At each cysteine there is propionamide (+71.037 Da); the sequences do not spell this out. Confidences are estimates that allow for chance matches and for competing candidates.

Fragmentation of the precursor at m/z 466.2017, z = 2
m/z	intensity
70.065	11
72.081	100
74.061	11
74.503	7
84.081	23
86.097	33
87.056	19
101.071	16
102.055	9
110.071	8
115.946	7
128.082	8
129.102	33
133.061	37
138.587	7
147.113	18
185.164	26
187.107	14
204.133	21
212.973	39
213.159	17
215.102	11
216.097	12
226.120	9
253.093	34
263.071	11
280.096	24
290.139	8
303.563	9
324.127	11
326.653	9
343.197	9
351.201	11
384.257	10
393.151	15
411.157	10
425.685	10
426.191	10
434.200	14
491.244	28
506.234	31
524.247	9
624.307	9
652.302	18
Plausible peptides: {"DHASIQM[Oxidation]N": "99%"}
Mods: oxidation on M7
Elemental formula: C36H58N12O15S
Calculated mass: 930.3865 Da
Precursor error: +2.5 ppm
Share of listed intensity explained: 41%
Bonds covered: 6 of 7
Ions assigned: y1 133.061, b2 253.093, imm(L/I) 86.097, b5-H2O 506.234, y2 280.096, imm(N) 87.056, b6 652.302, imm(Q) 101.071, b4-H2O 393.151, prec-CH4SO(2+) 434.200, y2-CH4SO 216.097, b3 324.127, y2-NH3 263.071, b4 411.157, a6 624.307, b6(2+) 326.653, b5 524.247, imm(H) 110.071

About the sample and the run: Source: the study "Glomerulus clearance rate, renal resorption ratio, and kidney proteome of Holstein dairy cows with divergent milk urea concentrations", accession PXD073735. Taxonomy: Bos taurus. Sample details: strain: German Holstein; material: kidney cortex and medulla; medium: total mixed ration, 15% crude protein. Protease: trypsin. Instrument of acquisition: Q Exactive HF.